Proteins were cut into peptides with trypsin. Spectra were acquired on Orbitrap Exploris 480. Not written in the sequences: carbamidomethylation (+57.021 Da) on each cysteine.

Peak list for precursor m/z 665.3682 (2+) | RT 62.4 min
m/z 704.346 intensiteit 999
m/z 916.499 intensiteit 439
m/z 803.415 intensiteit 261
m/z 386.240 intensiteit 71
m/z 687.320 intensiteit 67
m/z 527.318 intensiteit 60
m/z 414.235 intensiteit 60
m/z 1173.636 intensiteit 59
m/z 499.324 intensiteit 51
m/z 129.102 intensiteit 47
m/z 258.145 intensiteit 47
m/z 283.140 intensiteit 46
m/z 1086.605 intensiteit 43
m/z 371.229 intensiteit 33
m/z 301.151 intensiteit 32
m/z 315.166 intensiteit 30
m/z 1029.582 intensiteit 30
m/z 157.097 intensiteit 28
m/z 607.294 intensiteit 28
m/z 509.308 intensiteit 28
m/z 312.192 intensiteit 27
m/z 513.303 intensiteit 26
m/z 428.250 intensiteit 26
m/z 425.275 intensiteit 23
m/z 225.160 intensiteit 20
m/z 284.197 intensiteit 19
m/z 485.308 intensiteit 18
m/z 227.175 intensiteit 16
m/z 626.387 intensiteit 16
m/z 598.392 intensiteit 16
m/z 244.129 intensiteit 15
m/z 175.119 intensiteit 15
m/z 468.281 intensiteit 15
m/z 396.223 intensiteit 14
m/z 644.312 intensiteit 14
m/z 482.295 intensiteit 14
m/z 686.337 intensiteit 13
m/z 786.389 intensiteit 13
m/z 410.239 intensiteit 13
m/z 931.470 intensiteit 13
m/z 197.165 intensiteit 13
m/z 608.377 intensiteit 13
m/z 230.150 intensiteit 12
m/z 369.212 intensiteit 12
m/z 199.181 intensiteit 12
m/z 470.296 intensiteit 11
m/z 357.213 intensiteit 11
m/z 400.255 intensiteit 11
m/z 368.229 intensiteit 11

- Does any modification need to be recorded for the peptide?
  No, none to report.

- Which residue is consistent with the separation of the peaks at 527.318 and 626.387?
  Gap 99.069: valine (V), residue mass 99.068.

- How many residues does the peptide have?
  14 amino acid residues.

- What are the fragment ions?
  129.102 a2+ | 157.097 b2+ | 175.119 y1+ | 199.181 int(IL-CO) | 227.175 int(IL) | 244.129 b3+ | 258.145 int(SGI) | 283.140 b4-H2O+ | 284.197 int(GIL) | 301.151 b4+ | 357.213 int(VSGI) | 371.229 int(SGIL) | 386.240 a5+ | 396.223 b5-H2O+ | 414.235 b5+ | 499.324 a6+ | 509.308 b6-H2O+ | 527.318 b6+ | 598.392 a7+ | 607.294 y6+ | 608.377 b7-H2O+ | 626.387 b7+ | 687.320 y7-NH3+ | 704.346 y7+ | 786.389 y8-NH3+ | 803.415 y8+ | 916.499 y9+ | 1029.582 y10+ | 1086.605 y11+ | 1173.636 y12+

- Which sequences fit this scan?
    GVSGILVPGGFGNR (0.99)

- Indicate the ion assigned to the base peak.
  The ion observed at m/z 704.346 is y7+. It represents the last 7 residues (PGGFGNR), charge 1+.

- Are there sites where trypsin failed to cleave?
  It has none.